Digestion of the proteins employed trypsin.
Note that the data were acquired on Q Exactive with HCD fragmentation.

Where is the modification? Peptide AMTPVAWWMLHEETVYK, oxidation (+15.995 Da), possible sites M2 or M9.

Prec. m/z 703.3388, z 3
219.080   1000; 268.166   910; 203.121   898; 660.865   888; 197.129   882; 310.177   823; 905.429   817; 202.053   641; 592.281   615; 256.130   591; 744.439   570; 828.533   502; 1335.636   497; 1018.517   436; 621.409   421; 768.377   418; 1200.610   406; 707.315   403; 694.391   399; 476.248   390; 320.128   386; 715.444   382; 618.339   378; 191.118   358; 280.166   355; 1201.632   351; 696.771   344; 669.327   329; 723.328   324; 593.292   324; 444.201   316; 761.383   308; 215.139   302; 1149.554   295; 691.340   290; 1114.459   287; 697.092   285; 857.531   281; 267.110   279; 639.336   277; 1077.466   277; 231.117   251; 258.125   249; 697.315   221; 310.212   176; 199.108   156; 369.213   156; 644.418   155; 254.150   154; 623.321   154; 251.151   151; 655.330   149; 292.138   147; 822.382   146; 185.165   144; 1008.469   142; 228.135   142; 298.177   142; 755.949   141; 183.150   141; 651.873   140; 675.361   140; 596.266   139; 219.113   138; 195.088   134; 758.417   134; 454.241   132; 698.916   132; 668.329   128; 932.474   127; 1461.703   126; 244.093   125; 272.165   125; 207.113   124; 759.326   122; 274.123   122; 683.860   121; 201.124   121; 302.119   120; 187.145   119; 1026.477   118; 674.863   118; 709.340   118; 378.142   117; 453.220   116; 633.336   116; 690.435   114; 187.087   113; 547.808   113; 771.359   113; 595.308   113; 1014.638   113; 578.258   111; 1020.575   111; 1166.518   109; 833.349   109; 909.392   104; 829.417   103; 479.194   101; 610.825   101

Ion evidence (b2 at 219.080, b3 at 320.128 and y10 at 1335.636) fits M2, not M9. M2 is the site: AM[Oxidation]TPVAWWMLHEETVYK.

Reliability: 99%
Assigned peaks: [(219.080, "b2"), (256.130, "b3-CH4SO"), (268.166, "internal PVA"), (280.166, "internal TPV-H2O"), (292.138, "a3"), (298.177, "internal TPV"), (302.119, "b3-H2O"), (310.177, "y2"), (320.128, "b3"), (369.213, "internal TPVA"), (444.201, "internal AWW"), (453.220, "y7^2"), (639.336, "y5"), (668.329, "y10^2"), (768.377, "y6"), (771.359, "internal PVAWWM"), (905.429, "y7"), (1018.517, "y8"), (1149.554, "y9"), (1335.636, "y10")]